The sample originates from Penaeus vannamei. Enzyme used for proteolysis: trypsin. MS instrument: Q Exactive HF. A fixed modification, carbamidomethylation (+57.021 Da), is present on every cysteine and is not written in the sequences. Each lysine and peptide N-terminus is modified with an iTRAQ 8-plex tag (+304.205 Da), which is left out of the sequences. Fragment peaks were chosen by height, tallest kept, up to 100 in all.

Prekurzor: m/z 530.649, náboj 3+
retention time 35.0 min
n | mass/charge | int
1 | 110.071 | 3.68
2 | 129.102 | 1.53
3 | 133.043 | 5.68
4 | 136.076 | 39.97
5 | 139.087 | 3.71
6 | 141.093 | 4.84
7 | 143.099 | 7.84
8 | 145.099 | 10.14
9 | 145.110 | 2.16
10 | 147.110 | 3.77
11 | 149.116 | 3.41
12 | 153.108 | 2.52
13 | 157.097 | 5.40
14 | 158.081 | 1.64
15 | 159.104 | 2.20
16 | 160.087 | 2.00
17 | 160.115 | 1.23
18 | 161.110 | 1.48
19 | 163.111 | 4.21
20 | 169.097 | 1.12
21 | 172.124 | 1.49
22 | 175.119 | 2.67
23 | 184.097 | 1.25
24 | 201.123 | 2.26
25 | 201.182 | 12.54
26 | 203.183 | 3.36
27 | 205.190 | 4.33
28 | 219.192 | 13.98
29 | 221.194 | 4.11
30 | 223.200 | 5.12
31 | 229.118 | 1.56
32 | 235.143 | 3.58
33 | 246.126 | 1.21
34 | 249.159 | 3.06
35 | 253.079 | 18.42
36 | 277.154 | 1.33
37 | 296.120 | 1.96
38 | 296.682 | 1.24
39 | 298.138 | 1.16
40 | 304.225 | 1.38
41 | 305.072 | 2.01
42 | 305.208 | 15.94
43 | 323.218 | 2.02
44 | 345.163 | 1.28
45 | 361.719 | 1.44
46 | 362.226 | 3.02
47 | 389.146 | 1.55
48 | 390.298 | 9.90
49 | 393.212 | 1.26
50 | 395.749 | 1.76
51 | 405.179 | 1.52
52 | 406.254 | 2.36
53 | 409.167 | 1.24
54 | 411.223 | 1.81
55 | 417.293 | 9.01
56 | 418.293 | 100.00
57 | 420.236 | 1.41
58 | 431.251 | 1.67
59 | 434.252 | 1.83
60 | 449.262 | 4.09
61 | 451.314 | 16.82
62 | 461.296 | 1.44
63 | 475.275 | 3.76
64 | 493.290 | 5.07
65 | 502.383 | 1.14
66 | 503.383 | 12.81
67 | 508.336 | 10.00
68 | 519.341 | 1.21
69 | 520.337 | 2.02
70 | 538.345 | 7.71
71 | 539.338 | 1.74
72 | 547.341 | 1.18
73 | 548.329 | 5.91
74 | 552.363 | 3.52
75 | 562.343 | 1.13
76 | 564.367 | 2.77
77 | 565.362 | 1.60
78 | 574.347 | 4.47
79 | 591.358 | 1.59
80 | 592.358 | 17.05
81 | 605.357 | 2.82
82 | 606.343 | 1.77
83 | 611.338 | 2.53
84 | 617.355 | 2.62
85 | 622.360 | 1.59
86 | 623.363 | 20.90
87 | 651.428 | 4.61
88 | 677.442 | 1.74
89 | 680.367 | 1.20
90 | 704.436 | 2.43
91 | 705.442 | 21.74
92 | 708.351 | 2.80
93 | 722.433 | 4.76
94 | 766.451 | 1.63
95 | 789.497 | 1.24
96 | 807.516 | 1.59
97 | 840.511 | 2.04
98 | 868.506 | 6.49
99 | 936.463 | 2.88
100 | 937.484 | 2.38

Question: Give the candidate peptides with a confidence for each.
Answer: TSVLYVN[+0.9840]GK (very high)

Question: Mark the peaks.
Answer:
| m/z | ion |
|---|---|
| 451.31 | y1 +K |
| 508.34 | y2 +G |
| 623.36 | y3 +N[+0.9840] |
| 722.43 | y4 +V |
| 361.72 | y4(2+) |
| 406.25 | b1 +T |
| 493.29 | b2 +S |
| 592.36 | b3 +V |
| 705.44 | b4 +L |
| 868.51 | b5 +Y |
| 605.36 | y3-H2O |
| 475.28 | b2-H2O |
| 574.35 | b3-H2O |
| 564.37 | a3 |
| 677.44 | a4 |
| 840.51 | a5 |
| 136.08 | imm(Y) |
| 305.21 | tag ion |

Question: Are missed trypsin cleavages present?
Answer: No.

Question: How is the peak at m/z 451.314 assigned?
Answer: Ion: y1. m/z: 451.314. Corresponds to the last residue (K), charge 1+.